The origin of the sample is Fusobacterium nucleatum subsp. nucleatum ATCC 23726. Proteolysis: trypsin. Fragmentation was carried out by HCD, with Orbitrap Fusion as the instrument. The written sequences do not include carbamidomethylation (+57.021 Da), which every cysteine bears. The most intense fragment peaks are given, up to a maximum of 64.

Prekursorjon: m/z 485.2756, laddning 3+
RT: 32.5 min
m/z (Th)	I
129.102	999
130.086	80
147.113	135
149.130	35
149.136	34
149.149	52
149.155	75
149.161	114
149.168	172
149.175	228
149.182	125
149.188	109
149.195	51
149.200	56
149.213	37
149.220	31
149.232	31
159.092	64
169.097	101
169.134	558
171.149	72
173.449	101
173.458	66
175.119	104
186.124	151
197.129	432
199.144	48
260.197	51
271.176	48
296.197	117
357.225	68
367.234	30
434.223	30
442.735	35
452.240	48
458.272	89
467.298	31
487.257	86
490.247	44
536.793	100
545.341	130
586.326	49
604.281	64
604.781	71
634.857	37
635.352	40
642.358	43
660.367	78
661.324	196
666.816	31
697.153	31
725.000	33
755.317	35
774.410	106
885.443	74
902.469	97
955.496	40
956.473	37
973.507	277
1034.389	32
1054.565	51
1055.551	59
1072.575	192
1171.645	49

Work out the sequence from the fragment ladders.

Converting the precursor at m/z 485.2756 (3+) to neutral mass gives 1452.805 Da.

y ions, from the C-terminus, starting at water plus a proton (19.018):
y1 147.113: +128.095 = K
y2 260.197: +113.084 = L/I
y4 545.341: +285.144 = a gap that may be E + R, or V + W (this step gives no order)
y5 660.367: +115.026 = possibly D
y6 774.410: +114.043 = N
y7 902.469: +128.059 = Q
y8 973.507: +71.038 = A
y9 1072.575: +99.068 = V
y10 1171.645: +99.070 = V
From the last y ion up to MH+: 282.17 = an unassigned stretch

Sequence with mass gaps: {282.17}VVAQN{115.026}{285.144}LK. Any L could be I.

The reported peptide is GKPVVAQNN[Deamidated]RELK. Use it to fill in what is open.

282.17: GKP, 282.169 by calculation
115.026: N[Deamidated], 115.027 by calculation
285.144: RE, 285.144 by calculation
Calculated mass 1452.805 Da; observed 1452.805 Da.

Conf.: 98%
Marked peaks:
- y1-H2O, 129.102
- y1-NH3, 130.086
- y1, 147.113
- b2-NH3, 169.097
- b2, 186.124
- y2, 260.197
- PVV internal, 296.197
- PVVA internal, 367.234
- y7-H2O^2+, 442.735
- y8^2+, 487.257
- y9^2+, 536.793
- y4, 545.341
- y10^2+, 586.326
- y11^2+, 634.857
- y5-H2O, 642.358
- y5, 660.367
- y6, 774.410
- y7-NH3, 885.443
- y7, 902.469
- y8-H2O, 955.496
- y8-NH3, 956.473
- y8, 973.507
- y9-H2O, 1054.565
- y9-NH3, 1055.551
- y9, 1072.575
- y10, 1171.645